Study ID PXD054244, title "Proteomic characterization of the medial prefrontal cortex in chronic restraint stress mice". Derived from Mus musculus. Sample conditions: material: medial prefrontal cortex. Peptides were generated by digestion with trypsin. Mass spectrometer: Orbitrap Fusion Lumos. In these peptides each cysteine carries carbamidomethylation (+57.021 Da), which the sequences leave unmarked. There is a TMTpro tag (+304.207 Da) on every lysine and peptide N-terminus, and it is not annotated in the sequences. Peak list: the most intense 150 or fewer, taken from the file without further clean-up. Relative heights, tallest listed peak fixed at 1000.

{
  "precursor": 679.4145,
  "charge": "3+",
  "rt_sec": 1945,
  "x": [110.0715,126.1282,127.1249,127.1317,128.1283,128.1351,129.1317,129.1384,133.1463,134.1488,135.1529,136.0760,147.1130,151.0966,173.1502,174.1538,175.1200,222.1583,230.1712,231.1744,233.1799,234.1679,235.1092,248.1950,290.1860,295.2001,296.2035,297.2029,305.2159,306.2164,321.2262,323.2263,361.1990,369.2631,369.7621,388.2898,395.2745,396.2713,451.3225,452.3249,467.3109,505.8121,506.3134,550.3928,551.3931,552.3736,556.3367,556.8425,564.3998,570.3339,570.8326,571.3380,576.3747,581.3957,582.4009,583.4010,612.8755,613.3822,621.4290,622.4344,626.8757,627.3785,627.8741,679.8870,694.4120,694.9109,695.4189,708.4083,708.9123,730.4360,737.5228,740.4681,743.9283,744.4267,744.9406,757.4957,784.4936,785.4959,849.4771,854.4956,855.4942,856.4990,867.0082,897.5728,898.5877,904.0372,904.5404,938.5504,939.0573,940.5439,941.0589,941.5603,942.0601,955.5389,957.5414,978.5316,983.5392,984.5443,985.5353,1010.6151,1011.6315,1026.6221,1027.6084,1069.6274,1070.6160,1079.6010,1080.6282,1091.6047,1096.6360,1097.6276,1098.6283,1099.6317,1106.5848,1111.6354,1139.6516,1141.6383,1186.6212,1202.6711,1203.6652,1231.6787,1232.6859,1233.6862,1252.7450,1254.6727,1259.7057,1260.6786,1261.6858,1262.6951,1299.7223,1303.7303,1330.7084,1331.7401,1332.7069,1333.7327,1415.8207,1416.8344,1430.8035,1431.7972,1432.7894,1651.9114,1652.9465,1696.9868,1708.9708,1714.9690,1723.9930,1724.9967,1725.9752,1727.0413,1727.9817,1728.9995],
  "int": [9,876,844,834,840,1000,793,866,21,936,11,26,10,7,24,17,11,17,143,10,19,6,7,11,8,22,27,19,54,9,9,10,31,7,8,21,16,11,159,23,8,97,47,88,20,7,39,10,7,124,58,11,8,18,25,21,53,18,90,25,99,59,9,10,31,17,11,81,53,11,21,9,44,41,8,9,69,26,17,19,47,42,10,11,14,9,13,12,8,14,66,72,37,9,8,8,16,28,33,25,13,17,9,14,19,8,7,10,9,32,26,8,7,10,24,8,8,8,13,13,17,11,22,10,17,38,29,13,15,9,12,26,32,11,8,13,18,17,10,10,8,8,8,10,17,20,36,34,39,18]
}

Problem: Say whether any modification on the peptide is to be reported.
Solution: Nope.

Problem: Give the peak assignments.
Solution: 126.1282 (reporter), 127.1249 (reporter), 127.1317 (reporter), 128.1283 (reporter), 128.1351 (reporter), 129.1317 (reporter), 129.1384 (reporter), 133.1463 (reporter), 134.1488 (reporter), 135.1529 (reporter), 136.0760 (immonium Y), 305.2159 (whole tag), 306.2164 (whole tag isotope), 369.2631 (b1 2+), 451.3225 (y1), 452.3249 (y1 isotope), 505.8121 (b4 2+), 506.3134 (b4 2+ isotope), 550.3928 (y2), 551.3931 (y2 isotope), 570.3339 (b5 2+), 570.8326 (b5 2+ isotope), 571.3380 (b5 2+ 2nd isotope), 621.4290 (y3), 622.4344 (y3 isotope), 626.8757 (b6 2+), 627.3785 (b6 2+ isotope), 708.4083 (b7 2+), 708.9123 (b7 2+ isotope), 737.5228 (b1), 743.9283 (b8 2+), 744.4267 (b8 2+ isotope), 784.4936 (y4), 785.4959 (y4 isotope), 897.5728 (y5), 1010.6151 (b4), 1026.6221 (y6), 1139.6516 (b5), 1141.6383 (y7), 1252.7450 (b6), 1299.7223 (y9), 1415.8207 (b7), 1416.8344 (b7 isotope)

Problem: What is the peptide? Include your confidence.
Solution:
#1 KGTDELYAVK (confidence 0.99)

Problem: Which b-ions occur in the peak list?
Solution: b1, b4, b5, b6, b7 and b8.

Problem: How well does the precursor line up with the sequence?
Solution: The error is +4.0 ppm relative to the theoretical m/z of 679.4118.